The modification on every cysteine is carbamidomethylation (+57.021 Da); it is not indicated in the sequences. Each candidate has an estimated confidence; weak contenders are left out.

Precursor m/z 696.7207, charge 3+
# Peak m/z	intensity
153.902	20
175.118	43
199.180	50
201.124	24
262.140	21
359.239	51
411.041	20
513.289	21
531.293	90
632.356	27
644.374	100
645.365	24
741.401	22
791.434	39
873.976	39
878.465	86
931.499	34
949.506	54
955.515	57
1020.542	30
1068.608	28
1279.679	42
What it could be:
1) LLDGDRIATLAASFIGDLAR	confident, 99%
PTMs: none
Molecular formula: C92H154N26O29
Calculated monoisotopic mass: 2087.1375 Da
Mass error: +1.3 ppm
Explained intensity: 81%
Cleavages seen: 11 of 19
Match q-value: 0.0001
Protein's organism: Aspergillus brasiliensis
Precursor neutral mass: 2087.140 Da
Residues whose order the peaks leave open: G4-T9, G16-D17, L18-A19
Ion assignments: 175.118 y1; 199.180 a2; 359.239 y3; 531.293 y5; 644.374 y6; 791.434 y7; 873.976 y17^2+; 878.465 y8; 931.499 y18^2+; 949.506 y9; 955.515 b9; 1020.542 y10; 1068.608 b10; 1279.679 b13-H2O

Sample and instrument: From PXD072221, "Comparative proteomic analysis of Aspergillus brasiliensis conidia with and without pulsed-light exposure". Source organism: Aspergillus brasiliensis CBS 101740. The protein sample was treated with trypsin for digestion. Measured on Q Exactive HF.